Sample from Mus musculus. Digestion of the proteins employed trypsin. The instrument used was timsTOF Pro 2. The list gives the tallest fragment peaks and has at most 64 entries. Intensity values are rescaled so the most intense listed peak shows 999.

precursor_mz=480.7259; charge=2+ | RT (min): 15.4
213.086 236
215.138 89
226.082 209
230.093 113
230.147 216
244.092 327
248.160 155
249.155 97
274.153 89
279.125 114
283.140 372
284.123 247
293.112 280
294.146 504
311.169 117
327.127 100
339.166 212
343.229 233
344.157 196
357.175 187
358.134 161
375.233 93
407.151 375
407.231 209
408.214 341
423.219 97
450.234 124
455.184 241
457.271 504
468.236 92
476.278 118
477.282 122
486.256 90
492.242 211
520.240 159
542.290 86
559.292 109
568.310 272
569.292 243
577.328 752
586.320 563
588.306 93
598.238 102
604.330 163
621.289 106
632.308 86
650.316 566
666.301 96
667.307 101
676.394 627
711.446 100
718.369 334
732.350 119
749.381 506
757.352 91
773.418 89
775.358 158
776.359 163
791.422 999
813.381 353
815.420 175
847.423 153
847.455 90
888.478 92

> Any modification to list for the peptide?
Yes, the following: oxidation on M6.

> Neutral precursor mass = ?
Subtract 1.00728 from the m/z and multiply the result by 2: 959.437 Da.

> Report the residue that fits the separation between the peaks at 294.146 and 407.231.
A difference of 113.085 is observed; it matches leucine or isoleucine (L/I), residue mass 113.084.

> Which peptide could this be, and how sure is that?
FYENIM[Oxidation]K
Confidence in the match: 98%

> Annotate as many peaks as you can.
294.146 = y2, 407.231 = y3, 650.316 = y5, 813.381 = y6, 667.307 = b5, 586.320 = y5-CH4SO, 632.308 = y5-H2O, 749.381 = y6-CH4SO, 283.140 = a2

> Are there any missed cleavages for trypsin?
None were missed.

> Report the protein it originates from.
Dedicator of cytokinesis protein 2 (Dock2, Q8C3J5), residues 1327 to 1333.

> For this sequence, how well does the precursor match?
With a calculated m/z of 480.7284, the error comes to -5.2 ppm.

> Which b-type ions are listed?
b5.